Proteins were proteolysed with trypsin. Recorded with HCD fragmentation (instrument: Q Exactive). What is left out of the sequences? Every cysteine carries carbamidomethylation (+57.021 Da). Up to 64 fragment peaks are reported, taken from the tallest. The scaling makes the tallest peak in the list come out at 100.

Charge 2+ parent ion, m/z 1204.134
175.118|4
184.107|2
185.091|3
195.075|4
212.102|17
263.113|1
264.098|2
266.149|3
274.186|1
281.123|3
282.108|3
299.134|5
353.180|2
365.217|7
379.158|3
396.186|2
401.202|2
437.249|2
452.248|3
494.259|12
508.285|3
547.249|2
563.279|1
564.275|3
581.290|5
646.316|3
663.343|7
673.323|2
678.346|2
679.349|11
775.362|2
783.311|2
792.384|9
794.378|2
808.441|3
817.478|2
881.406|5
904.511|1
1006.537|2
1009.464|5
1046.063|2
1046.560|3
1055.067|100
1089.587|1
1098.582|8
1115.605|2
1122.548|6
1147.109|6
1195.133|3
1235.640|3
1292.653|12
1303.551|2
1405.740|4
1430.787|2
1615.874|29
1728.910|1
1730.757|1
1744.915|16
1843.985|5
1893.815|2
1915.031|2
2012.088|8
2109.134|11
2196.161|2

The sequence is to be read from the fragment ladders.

In neutral form, the 2+ precursor at m/z 1204.134 has a mass of 2406.253 Da.

The y ladder begins at 19.018 (water plus a proton) and is read from the C-terminus:
y1 175.118: +156.100 = R
y2 274.186: +99.068 = V
y3 437.249: +163.063 = Y
y4 508.285: +71.036 = A
y6 679.349: +171.064 = tentatively G + N, order unknown
y7 794.378: +115.029 = D
y8 881.406: +87.028 = S
y9 1009.464: +128.058 = Q
y10 1122.548: +113.084 = L/I
y11 1235.640: +113.092 = L/I
y12 1292.653: +57.013 = G
y13 1405.740: +113.087 = L/I
y15 1615.874: +210.134 = tentatively L/I + P, order unknown
y16 1744.915: +129.041 = E
y17 1843.985: +99.070 = V
y18 1915.031: +71.046 = A
y19 2012.088: +97.057 = P
y20 2109.134: +97.046 = P
y21 2196.161: +87.027 = S
Delta mass, final y ion to intact peptide (MH+): 211.10 = tentatively N + P, order unknown

The b ions, taken from the N-terminus, build up from a proton (1.007):
b2 212.102: +211.095 = tentatively N + P, order unknown
b3 299.134: +87.032 = S
b4 396.186: +97.052 = P
b6 564.275: +168.089 = tentatively A + P, order unknown
b7 663.343: +99.068 = V
b8 792.384: +129.041 = E
b? 1115.605: +323.221 = an unassigned stretch
b? 1728.910: +613.305 = an unassigned stretch

Partial sequence: [211.095]SPPAVE[210.134]LGLLQSD[171.064]AYVR. Read L as L or I.

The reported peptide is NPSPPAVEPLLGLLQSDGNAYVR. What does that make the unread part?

Gap 211.095 -> NP (211.096)
Gap 210.134 -> PL (210.137)
Gap 171.064 -> GN (171.064)
The whole peptide comes to 2406.254 Da, against 2406.253 measured.

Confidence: almost certain, 99%
Assigned peaks: {"175.118": "y1", "184.107": "a2", "185.091": "internal PS", "195.075": "b2-NH3", "212.102": "b2", "266.149": "internal PPA", "274.186": "y2", "281.123": "b3-H2O", "282.108": "b3-NH3", "299.134": "b3", "353.180": "internal SPPA", "365.217": "internal PPAV", "379.158": "b4-NH3", "396.186": "b4", "437.249": "y3", "494.259": "internal PPAVE", "508.285": "y4", "547.249": "b6-NH3", "564.275": "b6", "646.316": "b7-NH3", "663.343": "b7", "679.349": "y6", "775.362": "b8-NH3", "792.384": "b8", "794.378": "y7", "808.441": "y15^2", "881.406": "y8", "1006.537": "y19^2", "1009.464": "y9", "1046.063": "y20-H2O^2", "1046.560": "y20-NH3^2", "1055.067": "y20^2", "1089.587": "y21-H2O^2", "1098.582": "y21^2", "1115.605": "b11", "1122.548": "y10", "1147.109": "y22^2", "1195.133": "parent-H2O^2", "1235.640": "y11", "1292.653": "y12", "1405.740": "y13", "1615.874": "y15", "1728.910": "b17", "1744.915": "y16", "1843.985": "y17", "1915.031": "y18", "2012.088": "y19", "2109.134": "y20", "2196.161": "y21"}